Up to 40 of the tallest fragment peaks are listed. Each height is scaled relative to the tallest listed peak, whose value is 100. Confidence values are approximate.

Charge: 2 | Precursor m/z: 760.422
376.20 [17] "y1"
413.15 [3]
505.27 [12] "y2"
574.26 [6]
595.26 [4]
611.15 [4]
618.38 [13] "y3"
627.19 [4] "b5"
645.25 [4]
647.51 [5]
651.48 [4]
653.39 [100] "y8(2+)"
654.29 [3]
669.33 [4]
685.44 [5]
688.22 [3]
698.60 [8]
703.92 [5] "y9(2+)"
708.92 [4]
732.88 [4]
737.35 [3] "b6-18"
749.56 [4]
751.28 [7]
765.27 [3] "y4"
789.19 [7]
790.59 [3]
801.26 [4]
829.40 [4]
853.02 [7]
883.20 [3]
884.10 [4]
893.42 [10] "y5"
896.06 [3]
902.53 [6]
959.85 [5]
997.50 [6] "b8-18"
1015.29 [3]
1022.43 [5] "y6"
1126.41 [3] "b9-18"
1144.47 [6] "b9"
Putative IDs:
#1 LTPWEQFLEK(+229.16)	very high
Neutral mass: 1518.829 Da

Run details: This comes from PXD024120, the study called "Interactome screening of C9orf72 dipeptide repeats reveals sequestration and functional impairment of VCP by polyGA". Species of origin: Homo sapiens. Sample details: strain: HEK293T; material: cells; extract: streptavidin pull-down of biotinylated proteins; mixed conditions: BioID2 alone, BioID2-polyGP, -polyGA, -polyPA, -polyGR, -polyPR, pools. The sample was digested using trypsin. Tandem mass spectra were obtained on Orbitrap Fusion Lumos by means of CID fragmentation. Fragment tolerance: 0.5 m/z.